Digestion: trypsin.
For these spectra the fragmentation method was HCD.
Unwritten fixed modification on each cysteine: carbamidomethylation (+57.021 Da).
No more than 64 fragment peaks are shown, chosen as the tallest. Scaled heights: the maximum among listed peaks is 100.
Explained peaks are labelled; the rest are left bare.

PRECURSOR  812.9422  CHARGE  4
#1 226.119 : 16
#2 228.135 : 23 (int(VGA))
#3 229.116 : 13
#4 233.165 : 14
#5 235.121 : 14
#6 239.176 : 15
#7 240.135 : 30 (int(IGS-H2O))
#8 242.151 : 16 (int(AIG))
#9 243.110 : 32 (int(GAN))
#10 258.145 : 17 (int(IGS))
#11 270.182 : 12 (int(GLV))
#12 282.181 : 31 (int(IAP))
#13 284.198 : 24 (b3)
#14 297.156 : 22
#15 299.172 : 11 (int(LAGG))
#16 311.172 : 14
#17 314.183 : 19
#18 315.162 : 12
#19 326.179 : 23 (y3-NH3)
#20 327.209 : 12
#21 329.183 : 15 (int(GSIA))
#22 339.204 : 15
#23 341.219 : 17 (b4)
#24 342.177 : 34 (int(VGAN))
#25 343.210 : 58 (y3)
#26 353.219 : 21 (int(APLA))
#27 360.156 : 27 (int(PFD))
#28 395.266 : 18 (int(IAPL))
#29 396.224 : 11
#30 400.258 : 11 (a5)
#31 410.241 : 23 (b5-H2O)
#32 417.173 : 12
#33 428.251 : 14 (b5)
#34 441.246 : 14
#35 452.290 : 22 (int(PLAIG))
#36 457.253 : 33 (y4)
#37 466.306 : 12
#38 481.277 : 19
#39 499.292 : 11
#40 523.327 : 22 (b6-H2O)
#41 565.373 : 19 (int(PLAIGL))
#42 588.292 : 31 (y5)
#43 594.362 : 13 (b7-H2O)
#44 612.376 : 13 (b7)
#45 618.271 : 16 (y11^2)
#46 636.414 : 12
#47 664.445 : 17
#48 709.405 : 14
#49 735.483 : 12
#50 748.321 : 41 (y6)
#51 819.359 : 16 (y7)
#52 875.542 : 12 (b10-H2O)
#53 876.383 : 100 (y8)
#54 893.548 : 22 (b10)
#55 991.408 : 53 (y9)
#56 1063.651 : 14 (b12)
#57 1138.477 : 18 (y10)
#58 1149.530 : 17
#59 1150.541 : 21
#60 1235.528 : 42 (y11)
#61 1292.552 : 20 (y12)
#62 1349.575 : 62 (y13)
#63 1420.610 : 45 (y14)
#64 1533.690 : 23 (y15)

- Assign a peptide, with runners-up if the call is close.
  GIIGSIAPLAIGLVVGANVLAGGPFDGACMNPAR (fairly high, 90%)

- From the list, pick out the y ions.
  y3, y4, y5, y6, y7, y8, y9, y10, y11, y12, y13, y14 and y15.

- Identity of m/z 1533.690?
  The peak at m/z 1533.690 is the ion y15, which here means the last 15 residues (LAGGPFDGACMNPAR), charge 1+.

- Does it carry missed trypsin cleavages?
  No missed cleavages.

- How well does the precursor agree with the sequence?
  Calculation gives m/z 812.9375, hence an error of +5.8 ppm.